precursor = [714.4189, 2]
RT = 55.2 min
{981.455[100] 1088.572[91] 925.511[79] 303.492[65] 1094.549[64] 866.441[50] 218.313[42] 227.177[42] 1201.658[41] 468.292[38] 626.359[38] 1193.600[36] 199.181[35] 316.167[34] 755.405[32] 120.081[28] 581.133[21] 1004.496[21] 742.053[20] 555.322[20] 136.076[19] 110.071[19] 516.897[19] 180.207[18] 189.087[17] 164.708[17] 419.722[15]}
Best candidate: LILYGLEASPPVR (prob. 0.99)
Modified residues: none | Elemental formula: C67H110N16O18 | Monoisotopic mass: 1426.8184 Da | Mass error: +3.4 ppm | Share of listed intensity explained: 43% | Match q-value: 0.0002 | Precursor neutral mass: 1426.823 Da
Labelled peaks:
{981.455[100][?] 1088.572[91][y10] 925.511[79][y9] 303.492[65][?] 1094.549[64][?] 866.441[50][?] 218.313[42][?] 227.177[42][b2] 1201.658[41][y11] 468.292[38][y4] 626.359[38][y6] 1193.600[36][?] 199.181[35][a2] 316.167[34][?] 755.405[32][y7] 120.081[28][?] 581.133[21][?] 1004.496[21][?] 742.053[20][?] 555.322[20][y5] 136.076[19][imm. Y] 110.071[19][?] 516.897[19][?] 180.207[18][?] 189.087[17][?] 164.708[17][?] 419.722[15][?]}

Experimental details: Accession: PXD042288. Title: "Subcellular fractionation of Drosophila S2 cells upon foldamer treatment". Organism(s): Drosophila melanogaster. Sample conditions: material: cultured cells; medium: Schneider's Drosophila medium; time: 48 h. The protease used was trypsin. The mass spectrometer used was Q Exactive HF, with HCD as the fragmentation method.